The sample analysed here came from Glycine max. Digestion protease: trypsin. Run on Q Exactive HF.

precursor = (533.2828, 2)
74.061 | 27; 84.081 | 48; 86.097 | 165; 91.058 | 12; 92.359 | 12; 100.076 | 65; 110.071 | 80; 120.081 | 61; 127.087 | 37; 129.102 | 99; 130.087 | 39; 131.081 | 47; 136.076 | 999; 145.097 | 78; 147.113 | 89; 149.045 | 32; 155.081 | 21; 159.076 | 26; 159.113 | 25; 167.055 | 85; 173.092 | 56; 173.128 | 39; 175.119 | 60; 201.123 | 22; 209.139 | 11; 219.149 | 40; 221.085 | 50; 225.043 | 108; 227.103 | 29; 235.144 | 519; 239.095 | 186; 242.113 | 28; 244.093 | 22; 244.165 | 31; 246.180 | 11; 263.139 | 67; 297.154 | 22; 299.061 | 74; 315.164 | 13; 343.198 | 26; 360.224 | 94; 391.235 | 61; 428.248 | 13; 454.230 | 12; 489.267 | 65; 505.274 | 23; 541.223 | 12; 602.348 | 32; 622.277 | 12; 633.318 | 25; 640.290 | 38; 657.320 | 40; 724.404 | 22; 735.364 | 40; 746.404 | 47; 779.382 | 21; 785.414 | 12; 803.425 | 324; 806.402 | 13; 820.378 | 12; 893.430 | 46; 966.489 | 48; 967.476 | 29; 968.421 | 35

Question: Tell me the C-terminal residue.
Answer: Lysine [K].

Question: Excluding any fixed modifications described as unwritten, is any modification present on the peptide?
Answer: No modification to report.

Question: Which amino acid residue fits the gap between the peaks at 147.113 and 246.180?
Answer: Gap 99.067: valine (V), residue mass 99.068.

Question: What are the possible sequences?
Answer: VYGGSIENVK
Est. probability: 99%

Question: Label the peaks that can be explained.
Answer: 84.081 = imm(K-NH3) | 86.097 = imm(L/I) | 129.102 = y1-H2O | 130.087 = y1-NH3 | 136.076 = imm(Y) | 147.113 = y1 | 173.128 = internal SI-CO | 201.123 = internal SI | 235.144 = a2 | 244.093 = internal EN | 246.180 = y2 | 263.139 = b2 | 315.164 = internal GGSI | 343.198 = y3-NH3 | 360.224 = y3 | 489.267 = y4 | 602.348 = y5 | 746.404 = y7 | 785.414 = y8-H2O | 803.425 = y8 | 820.378 = b8 | 966.489 = y9